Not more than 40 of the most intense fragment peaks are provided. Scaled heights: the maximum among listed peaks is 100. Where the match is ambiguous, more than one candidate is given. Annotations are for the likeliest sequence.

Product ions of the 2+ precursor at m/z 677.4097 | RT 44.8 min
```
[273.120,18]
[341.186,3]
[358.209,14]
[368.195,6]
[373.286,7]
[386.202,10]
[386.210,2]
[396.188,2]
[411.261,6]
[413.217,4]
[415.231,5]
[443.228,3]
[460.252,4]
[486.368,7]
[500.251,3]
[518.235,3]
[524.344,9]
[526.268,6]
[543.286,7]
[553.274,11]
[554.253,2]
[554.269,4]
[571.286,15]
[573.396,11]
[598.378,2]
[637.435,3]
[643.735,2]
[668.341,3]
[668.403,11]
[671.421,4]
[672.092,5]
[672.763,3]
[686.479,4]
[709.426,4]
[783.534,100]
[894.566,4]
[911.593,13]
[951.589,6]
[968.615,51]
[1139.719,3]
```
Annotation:
373.286: y3
486.368: y4
573.396: y5
686.479: y6
783.534: y7
911.593: y8
968.615: y9
598.378: y12^2
273.120: b4
386.202: b5
443.228: b6
571.286: b7
668.341: b8
894.566: y8-NH3
951.589: y9-NH3
368.195: b5-H2O
553.274: b7-H2O
554.253: b7-NH3
358.209: a5
415.231: a6
668.403: prec-H2O^2
411.261: internal PLSL
524.344: internal PLSLL
637.435: internal PLSLLL
Leading candidate: ASGGIGQPLSLLLK
Confidence: 99%
Calculated mass: 1352.8028 Da; Explained intensity: 84%; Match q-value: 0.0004; Protein match: Malate dehydrogenase, mitochondrial (Mdh2, P08249); Protein's organism: Mus musculus; Measured neutral mass: 1352.805 Da; Residues the ladder does not order: A1-S2, L12-K14

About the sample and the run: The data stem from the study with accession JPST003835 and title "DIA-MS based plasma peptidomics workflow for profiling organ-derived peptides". Material from Mus musculus was analysed. These peptides were analyzed without prior protease digestion. Measurements were performed with timsTOF HT as the instrument.